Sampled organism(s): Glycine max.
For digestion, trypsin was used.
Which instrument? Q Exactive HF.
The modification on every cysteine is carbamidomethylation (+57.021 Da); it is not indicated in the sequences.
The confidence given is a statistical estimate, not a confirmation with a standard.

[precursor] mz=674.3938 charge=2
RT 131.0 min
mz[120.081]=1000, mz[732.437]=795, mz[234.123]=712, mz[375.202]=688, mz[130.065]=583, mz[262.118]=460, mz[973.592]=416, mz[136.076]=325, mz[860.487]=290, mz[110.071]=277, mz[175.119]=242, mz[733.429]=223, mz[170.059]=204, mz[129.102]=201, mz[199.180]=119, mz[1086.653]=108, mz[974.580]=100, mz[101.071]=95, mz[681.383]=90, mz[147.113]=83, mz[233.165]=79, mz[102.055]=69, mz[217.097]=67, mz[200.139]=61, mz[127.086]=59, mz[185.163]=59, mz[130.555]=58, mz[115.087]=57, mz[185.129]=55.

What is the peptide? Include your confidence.
- NFLLQPLLSFR (confidence 99%)

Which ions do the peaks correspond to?
* 120.081 = imm F
* 732.437 = y6
* 234.123 = a2
* 375.202 = b3
* 262.118 = b2
* 973.592 = y8
* 860.487 = y7
* 175.119 = y1
* 1086.653 = y9
* 101.071 = imm Q

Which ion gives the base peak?
The annotation at m/z 120.081 is imm F, which stands for the immonium ion of phenylalanine.

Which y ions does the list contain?
y1, y6, y7, y8 and y9.